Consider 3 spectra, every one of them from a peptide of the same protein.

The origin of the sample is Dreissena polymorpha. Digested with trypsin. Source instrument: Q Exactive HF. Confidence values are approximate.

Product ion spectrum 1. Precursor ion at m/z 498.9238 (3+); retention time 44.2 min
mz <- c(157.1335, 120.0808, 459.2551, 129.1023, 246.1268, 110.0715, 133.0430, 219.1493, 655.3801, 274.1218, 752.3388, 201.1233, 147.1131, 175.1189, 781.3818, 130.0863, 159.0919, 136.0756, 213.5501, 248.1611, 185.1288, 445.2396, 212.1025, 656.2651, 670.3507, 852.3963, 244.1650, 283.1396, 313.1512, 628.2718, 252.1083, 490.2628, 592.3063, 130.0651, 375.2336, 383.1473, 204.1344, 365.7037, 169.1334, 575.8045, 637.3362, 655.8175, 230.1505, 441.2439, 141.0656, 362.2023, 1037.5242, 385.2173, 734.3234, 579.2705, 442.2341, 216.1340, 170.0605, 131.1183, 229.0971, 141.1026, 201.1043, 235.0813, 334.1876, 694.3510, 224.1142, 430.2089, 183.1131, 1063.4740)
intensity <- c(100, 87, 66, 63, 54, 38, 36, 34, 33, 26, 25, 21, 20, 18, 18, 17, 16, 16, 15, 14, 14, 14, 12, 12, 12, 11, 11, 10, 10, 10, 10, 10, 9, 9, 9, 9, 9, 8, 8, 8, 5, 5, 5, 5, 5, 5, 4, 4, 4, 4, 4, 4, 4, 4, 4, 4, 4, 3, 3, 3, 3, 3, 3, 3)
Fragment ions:
- 147.1131: y_1 +K
- 248.1611: y_2 +T
- 362.2023: y_3 +N
- 459.2551: y_4 +P
- 655.3801: y_6 +PV
- 1037.5242: y_9 +MNH
- 575.8045: y_10 2+ +I
- 655.8175: y_11 2+ +C(+57.02)
- 185.1288: b_2 +AI
- 129.1023: y_1-H2O
- 130.0863: y_1-NH3
- 230.1505: y_2-H2O
- 441.2439: y_4-H2O
- 442.2341: y_4-NH3
- 157.1335: a_2
- 313.1512: internal PNT
- 334.1876: internal HPV
- 383.1473: internal MNH
- 110.0715: immonium H
- 133.0430: immonium C(cam)
Candidates:
  AIC(+57.02)IMNHPVPNTK (prob. 99%)

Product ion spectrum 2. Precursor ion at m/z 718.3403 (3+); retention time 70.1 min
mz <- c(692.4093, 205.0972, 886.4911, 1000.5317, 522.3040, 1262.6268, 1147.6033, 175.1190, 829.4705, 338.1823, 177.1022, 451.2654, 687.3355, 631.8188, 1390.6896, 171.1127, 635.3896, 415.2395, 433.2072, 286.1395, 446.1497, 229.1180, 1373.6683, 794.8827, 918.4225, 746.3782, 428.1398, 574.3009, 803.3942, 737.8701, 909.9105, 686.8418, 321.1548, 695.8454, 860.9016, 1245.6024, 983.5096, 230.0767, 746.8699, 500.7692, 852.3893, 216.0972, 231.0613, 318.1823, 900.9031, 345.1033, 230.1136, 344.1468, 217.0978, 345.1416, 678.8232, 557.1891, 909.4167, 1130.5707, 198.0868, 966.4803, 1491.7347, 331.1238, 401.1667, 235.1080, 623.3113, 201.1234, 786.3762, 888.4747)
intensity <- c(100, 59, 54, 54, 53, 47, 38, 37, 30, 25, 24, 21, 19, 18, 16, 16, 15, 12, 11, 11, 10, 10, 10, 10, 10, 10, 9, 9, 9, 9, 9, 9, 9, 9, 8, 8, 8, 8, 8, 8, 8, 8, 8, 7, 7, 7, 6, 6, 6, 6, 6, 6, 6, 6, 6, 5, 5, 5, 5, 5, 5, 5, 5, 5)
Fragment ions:
- 175.1190: y_1 +R
- 338.1823: y_2 +Y
- 451.2654: y_3 +L
- 522.3040: y_4 +A
- 635.3896: y_5 +I
- 692.4093: y_6 +G
- 829.4705: y_7 +H
- 415.2395: y_7 2+
- 886.4911: y_8 +G
- 1000.5317: y_9 +N
- 500.7692: y_9 2+
- 1147.6033: y_10 +F
- 574.3009: y_10 2+
- 1262.6268: y_11 +D
- 631.8188: y_11 2+
- 1390.6896: y_12 +Q
- 695.8454: y_12 2+
- 1491.7347: y_13 +T
- 746.3782: y_13 2+
- 803.3942: y_14 2+ +N
- 860.9016: y_15 2+ +D
- 918.4225: y_16 2+ +D
- 205.0972: b_2 +FG
- 318.1823: b_3 +L
- 433.2072: b_4 +D
- 321.1548: y_2-NH3
- 983.5096: y_9-NH3
- 1130.5707: y_10-NH3
- 1245.6024: y_11-NH3
- 623.3113: y_11-NH3 2+
- 1373.6683: y_12-NH3
- 686.8418: y_12-H2O 2+
- 687.3355: y_12-NH3 2+
- 794.8827: y_14-NH3 2+
- 852.3893: y_15-NH3 2+
- 909.4167: y_16-H2O 2+
- 909.9105: y_16-NH3 2+
- 177.1022: a_2
- 171.1127: internal GL
- 198.0868: internal NT-H2O
- 201.1234: internal LD-CO
- 216.0972: internal NT
- 229.1180: internal LD
- 230.0767: internal DN
- 230.1136: internal TQ
- 231.0613: internal DD
- 286.1395: internal GLD
- 331.1238: internal DNT
- 344.1468: internal LDD
- 345.1033: internal DDN
- 345.1416: internal TQD
- 401.1667: internal GLDD
- 446.1497: internal DDNT
Candidates:
  FGLDDNTQDFNGHGIALYR (prob. 99%)

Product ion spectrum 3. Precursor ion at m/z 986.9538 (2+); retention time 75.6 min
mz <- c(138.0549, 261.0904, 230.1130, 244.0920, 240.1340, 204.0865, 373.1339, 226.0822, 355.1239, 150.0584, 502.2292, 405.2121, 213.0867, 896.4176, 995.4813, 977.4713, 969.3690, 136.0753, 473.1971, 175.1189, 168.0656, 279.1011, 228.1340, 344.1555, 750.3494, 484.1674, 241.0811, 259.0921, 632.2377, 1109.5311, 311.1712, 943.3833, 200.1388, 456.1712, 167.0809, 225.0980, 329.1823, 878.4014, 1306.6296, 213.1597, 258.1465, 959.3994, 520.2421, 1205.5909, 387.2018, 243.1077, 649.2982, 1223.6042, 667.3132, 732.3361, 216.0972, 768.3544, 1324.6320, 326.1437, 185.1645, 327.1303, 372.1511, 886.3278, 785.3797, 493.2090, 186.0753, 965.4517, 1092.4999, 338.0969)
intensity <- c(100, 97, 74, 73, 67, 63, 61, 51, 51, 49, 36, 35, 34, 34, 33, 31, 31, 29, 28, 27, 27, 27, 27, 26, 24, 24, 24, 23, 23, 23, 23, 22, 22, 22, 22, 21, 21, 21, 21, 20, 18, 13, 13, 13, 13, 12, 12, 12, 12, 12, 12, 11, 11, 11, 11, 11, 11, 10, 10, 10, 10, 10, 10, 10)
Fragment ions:
- 150.0584: y_1 +M
- 279.1011: y_2 +E
- 258.1465: b_2 +EK
- 405.2121: b_3 +F
- 520.2421: b_4 +D
- 667.3132: b_5 +F
- 768.3544: b_6 +T
- 896.4176: b_7 +Q
- 995.4813: b_8 +V
- 1109.5311: b_9 +N
- 261.0904: y_2-H2O
- 632.2377: y_5-H2O
- 240.1340: b_2-H2O
- 387.2018: b_3-H2O
- 502.2292: b_4-H2O
- 649.2982: b_5-H2O
- 750.3494: b_6-H2O
- 878.4014: b_7-H2O
- 977.4713: b_8-H2O
- 1092.4999: b_9-NH3
- 1205.5909: b_10-NH3
- 1306.6296: b_11-NH3
- 311.1712: internal TQV-H2O
- 326.1437: internal TQN-H2O
- 329.1823: internal TQV
- 344.1555: internal TQN
- 355.1239: internal NEE-H2O
- 372.1511: internal QNE
- 373.1339: internal NEE
- 473.1971: internal TQNE
Candidates:
  EKFDFTQVNLTQNEEM (prob. 99%)

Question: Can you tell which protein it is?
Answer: Rab GDP dissociation inhibitor (DPMN_121140, A0A9D4GSZ6).

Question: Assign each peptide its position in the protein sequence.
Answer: FGLDDNTQDFNGHGIALYR (175-193), AICIMNHPVPNTK (301-313), EKFDFTQVNLTQNEEM (428-443).

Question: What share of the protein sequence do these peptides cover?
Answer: 48 of 443 residues; coverage 11%.